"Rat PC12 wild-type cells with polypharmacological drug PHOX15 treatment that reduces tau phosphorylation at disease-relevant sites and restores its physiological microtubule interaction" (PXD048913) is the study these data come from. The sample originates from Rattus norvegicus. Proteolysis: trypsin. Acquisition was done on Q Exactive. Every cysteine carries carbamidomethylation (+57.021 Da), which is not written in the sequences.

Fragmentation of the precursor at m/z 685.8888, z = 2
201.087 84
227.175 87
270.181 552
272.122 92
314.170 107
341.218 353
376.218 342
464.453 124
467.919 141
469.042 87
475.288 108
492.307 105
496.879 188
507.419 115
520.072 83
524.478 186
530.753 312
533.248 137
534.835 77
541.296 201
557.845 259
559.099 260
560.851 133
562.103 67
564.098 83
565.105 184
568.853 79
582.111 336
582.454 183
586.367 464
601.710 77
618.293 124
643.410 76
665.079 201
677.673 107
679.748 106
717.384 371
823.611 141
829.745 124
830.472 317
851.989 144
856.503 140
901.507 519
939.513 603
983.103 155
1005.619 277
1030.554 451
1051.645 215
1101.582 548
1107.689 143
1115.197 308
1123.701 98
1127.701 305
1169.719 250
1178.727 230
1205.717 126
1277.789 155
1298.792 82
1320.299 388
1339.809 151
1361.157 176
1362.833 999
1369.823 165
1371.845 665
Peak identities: [(376.218, "y3 +TQK"), (475.288, "y4 +V"), (717.384, "y6 +NQ"), (830.472, "y7 +L"), (901.507, "y8 +A"), (1030.554, "y9 +E"), (1101.582, "y10 +A"), (270.181, "b2 +[+43.0058]-LL"), (341.218, "b3 +A"), (541.296, "b5 +EA"), (272.122, "int AEA"), (314.170, "int LAE")]
Top candidate: [+43.0058]-LLAEALNQVTQK
ID confidence: 80%
Competing matches: none of these, 20%
Precursor neutral mass: 1369.763 Da